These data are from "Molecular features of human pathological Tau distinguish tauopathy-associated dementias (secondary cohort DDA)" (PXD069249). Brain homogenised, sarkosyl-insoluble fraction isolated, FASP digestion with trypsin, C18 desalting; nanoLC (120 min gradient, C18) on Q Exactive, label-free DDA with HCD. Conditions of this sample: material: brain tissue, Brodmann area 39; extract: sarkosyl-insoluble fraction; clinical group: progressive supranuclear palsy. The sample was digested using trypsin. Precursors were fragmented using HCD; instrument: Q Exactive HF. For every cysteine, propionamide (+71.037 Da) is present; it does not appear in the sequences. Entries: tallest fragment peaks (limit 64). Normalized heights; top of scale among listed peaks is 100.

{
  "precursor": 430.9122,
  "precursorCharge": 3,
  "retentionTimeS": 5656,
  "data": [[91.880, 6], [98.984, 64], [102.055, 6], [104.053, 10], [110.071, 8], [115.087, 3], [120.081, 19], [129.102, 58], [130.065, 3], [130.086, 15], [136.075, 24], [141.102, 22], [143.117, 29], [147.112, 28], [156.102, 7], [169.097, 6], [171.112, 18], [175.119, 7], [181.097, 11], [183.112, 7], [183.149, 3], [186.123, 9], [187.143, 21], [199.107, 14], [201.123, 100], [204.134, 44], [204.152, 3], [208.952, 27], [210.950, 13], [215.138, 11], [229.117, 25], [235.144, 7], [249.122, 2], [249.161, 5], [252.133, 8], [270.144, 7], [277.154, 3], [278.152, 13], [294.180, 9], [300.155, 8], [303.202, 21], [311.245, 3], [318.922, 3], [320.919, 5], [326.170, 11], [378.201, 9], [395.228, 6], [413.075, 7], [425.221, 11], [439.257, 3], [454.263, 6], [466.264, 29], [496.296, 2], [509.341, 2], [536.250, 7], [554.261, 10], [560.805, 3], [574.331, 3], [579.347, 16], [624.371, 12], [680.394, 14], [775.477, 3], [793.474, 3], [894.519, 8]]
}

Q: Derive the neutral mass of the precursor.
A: The value is 1289.715 Da, the product of (m/z − 1.00728) and 3.

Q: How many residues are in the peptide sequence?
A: 12 residues.

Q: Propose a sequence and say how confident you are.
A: {"DIAPTLTLYVGK": "90%"}

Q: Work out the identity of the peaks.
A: 147.11 [y1]; 204.13 [y2]; 303.20 [y3]; 466.26 [y4]; 579.35 [y5]; 680.39 [y6]; 793.47 [y7]; 894.52 [y8]; 496.30 [y9²⁺]; 229.12 [b2]; 300.16 [b3]; 129.10 [y1-H2O]; 130.09 [y1-NH3]; 186.12 [y2-H2O]; 775.48 [y7-H2O]; 439.26 [y8-NH3²⁺]; 201.12 [a2]; 252.13 [internal-APT-H2O]; 270.14 [internal-APT]; 378.20 [internal-TLY]; 136.08 [immonium Y]

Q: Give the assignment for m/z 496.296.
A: m/z 496.296: y9²⁺, the last 9 residues (PTLTLYVGK), charge 2+.

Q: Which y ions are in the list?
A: y1, y2, y3, y4, y5, y6, y7, y8 and y9.

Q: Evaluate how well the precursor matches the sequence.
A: m/z (calc) = 430.9150; error = -6.4 ppm.

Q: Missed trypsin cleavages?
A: No site was missed.